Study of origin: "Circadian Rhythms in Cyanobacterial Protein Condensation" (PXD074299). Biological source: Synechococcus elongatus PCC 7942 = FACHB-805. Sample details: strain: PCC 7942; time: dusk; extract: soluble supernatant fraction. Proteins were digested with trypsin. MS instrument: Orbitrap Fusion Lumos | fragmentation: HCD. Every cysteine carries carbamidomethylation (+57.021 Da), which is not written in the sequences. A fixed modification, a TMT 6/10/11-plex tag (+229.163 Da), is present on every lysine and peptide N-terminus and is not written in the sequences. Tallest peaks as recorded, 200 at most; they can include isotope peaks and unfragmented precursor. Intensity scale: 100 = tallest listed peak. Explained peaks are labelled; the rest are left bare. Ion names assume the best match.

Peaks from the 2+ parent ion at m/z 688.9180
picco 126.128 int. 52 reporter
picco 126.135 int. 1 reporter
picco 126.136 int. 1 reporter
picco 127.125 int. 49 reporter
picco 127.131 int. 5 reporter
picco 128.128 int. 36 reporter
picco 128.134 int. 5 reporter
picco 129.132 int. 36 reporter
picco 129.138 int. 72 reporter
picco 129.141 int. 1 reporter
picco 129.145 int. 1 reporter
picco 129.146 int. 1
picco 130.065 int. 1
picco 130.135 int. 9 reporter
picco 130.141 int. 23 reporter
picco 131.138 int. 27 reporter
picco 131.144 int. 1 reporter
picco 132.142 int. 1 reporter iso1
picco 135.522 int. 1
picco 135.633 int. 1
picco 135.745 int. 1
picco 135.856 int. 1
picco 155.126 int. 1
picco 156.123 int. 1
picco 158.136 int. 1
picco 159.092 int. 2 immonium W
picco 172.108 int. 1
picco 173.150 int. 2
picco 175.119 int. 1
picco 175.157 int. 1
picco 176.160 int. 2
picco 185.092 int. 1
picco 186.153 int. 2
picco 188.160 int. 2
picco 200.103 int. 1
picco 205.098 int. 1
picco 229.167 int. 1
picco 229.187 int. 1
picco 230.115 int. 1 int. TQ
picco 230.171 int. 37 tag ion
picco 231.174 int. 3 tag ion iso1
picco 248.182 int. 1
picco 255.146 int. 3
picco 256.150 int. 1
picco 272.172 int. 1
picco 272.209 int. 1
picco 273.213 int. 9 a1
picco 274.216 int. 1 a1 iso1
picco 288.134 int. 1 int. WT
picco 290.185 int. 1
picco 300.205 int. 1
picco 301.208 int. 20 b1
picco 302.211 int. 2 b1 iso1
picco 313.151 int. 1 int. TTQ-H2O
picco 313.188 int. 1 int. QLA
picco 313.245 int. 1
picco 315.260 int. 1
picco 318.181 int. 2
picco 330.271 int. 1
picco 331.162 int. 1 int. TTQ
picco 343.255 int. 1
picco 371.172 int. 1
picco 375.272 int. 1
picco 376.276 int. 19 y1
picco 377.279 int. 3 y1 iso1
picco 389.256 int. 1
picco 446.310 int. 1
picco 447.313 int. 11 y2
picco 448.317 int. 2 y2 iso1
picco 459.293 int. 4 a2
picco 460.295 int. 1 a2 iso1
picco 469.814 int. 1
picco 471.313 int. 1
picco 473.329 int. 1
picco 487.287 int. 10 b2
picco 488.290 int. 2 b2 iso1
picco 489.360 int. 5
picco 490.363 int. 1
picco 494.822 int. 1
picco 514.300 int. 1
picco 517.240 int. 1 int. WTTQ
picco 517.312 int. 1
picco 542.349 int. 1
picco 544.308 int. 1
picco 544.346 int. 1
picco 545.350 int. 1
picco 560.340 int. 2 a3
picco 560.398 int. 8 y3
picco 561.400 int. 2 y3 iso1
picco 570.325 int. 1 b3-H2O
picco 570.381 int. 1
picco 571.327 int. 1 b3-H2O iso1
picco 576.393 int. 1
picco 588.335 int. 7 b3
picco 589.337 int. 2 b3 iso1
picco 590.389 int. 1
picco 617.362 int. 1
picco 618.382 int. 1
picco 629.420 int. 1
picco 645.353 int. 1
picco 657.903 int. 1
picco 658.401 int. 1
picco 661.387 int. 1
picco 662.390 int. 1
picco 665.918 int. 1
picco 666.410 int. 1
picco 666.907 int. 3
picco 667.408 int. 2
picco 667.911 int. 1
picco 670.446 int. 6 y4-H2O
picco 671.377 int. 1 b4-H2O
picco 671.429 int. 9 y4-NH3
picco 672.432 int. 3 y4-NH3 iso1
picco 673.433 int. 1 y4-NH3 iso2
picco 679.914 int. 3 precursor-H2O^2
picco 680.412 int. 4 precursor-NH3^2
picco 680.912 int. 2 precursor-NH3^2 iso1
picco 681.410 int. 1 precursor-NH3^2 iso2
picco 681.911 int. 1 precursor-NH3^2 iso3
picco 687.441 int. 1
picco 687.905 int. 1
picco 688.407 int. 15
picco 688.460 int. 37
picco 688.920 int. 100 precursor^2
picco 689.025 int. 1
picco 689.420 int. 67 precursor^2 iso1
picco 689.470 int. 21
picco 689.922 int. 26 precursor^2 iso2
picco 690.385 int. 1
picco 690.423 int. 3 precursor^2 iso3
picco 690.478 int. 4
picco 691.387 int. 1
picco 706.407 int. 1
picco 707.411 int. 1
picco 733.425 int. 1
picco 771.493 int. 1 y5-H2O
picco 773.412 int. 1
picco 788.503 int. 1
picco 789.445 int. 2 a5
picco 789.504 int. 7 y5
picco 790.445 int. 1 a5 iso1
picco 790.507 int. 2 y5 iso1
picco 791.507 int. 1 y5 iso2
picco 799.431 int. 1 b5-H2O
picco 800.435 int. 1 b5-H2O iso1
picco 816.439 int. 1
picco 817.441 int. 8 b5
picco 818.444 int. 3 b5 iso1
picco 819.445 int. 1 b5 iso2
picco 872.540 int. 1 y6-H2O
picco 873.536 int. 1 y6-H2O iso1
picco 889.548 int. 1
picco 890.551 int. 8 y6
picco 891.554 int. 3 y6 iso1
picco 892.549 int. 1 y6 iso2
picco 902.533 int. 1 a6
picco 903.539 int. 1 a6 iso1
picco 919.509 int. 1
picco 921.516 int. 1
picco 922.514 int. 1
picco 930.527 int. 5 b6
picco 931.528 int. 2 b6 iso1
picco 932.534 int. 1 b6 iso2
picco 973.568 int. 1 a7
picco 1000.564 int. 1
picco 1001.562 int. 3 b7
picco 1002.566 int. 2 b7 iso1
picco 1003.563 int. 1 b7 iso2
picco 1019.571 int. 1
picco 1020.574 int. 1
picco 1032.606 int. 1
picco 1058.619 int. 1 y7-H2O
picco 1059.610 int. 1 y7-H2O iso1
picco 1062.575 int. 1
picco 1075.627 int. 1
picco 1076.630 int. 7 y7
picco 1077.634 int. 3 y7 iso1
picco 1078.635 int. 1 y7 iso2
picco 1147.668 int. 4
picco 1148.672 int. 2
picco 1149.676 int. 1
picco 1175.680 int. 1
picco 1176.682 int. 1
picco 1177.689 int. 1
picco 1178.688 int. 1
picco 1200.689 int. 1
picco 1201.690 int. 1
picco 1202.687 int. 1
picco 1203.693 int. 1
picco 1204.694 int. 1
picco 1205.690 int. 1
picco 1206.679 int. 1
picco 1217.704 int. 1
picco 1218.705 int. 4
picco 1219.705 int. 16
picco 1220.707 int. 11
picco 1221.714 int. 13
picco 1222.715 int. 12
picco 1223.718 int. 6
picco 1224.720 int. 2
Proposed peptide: AWTTQLAK [0.99]
Modifications: only the fixed ones | Molecular formula: C58[13C]8H107N13[15N]2O16 | Calculated monoisotopic mass: 1375.8229 Da | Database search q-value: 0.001 | Protein: Carbamoyl phosphate synthase large chain (carB, Q31QC6) | Organism: Synechococcus elongatus